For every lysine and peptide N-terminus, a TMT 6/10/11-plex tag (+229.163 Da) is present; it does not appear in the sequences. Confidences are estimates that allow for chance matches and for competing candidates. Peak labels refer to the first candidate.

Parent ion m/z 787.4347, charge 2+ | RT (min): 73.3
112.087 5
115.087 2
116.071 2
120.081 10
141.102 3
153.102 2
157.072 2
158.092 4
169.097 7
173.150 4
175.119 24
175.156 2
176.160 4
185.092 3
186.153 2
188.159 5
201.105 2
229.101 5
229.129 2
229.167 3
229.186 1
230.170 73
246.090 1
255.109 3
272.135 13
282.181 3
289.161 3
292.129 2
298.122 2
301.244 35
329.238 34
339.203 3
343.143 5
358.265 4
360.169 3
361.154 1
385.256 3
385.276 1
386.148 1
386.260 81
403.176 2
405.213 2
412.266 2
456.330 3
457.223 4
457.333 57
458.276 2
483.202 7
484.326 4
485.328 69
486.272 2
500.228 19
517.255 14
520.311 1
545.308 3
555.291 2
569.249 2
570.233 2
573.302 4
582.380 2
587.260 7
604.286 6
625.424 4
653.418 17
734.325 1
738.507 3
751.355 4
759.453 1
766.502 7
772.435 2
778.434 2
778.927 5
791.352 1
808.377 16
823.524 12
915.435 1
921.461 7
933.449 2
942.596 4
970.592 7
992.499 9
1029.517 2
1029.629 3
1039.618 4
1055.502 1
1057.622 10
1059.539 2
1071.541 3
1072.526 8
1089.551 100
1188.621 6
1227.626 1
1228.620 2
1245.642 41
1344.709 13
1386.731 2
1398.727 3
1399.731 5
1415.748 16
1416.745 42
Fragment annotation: y10 at 1089.551, b2 at 386.260, whole tag at 230.170, b3 at 485.328, a3 at 457.333, y12 at 1245.642, a1 at 301.244, b1 at 329.238, y1 at 175.119, y4-NH3 at 500.228, b5 at 653.418, y7 at 808.377, y4 at 517.255, y2-NH3 at 272.135, b7 at 823.524, immonium F at 120.081, b9 at 1057.622, y9 at 992.499, y10-NH3 at 1072.526, b8 at 970.592, y8 at 921.461, b6 at 766.502, y5-NH3 at 587.260, int PA at 169.097, y5 at 604.286, y11 at 1188.621, immonium R-NH3 at 112.087, int PMN at 343.143, int PM at 229.101, p-NH3++ at 778.927, a5 at 625.424, int PALGFS at 573.302, y6 at 751.355, a2 at 358.265, y1-NH3 at 158.092, a8 at 942.596, b9-H2O at 1039.618, y10-H2O at 1071.541, int PAL at 282.181, int PALG at 339.203, a9 at 1029.629, y2 at 289.161, a6 at 738.507, int SP at 185.092, int PA-CO at 141.102, y3-NH3 at 403.176, p-H2O++ at 778.434, int PM-CO at 201.105, b4 at 582.380, int PALGF at 486.272, int GFS at 292.129, int LGFS at 405.213, y12-NH3 at 1228.620, y12-H2O at 1227.626, y7-NH3 at 791.352, y6-NH3 at 734.325, int MN at 246.090
Putative peptide: VGVPALGFSPMNR - 99%
Precursor mass error: -6.4 ppm | Matched intensity: 82% | Cleavages seen: 11 of 12 | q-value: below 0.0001 | Protein's organism: Equus caballus | Measured neutral mass: 1572.855 Da | Order taken from the database: P10-M11

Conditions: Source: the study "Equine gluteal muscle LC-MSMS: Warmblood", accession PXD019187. organism=Equus caballus. Sample details: strain: Warmblood; material: gluteus medius muscle; mixed groups: myofibrillar myopathy and control horses in one TMT10 set; extract: RIPA buffer protein extract, tryptic peptides. The proteins had been digested by trypsin. MS instrument: Q Exactive HF.